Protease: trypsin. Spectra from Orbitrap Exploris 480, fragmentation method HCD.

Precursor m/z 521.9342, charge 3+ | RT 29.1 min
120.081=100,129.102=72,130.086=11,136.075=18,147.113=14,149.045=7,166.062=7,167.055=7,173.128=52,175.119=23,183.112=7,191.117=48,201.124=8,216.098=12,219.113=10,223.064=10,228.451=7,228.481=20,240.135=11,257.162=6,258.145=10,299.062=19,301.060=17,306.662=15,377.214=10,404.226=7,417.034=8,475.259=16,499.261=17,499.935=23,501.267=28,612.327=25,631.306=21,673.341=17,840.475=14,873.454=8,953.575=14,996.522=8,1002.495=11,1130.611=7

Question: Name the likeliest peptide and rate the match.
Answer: AFSQKENFLSHQK
P(correct): 0.99
Competing matches: none found

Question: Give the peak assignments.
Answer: 120.081 is imm. F; 129.102 is y1-18; 130.086 is y1-17; 147.113 is y1; 191.117 is a2; 219.113 is b2; 257.162 is y2-18; 258.145 is y2-17; 499.261 is y4; 673.341 is y11^2; 873.454 is y7; 1002.495 is y8; 1130.611 is y9

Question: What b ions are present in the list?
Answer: b2.

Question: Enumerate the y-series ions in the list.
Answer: y1, y4, y7, y8, y9 and y11.

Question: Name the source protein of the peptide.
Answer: Zinc finger protein 260 (ZNF260, Q3ZCT1), residues 91 to 103.

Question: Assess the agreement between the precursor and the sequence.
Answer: From the calculated m/z, 521.9353, an error of -2.2 ppm follows.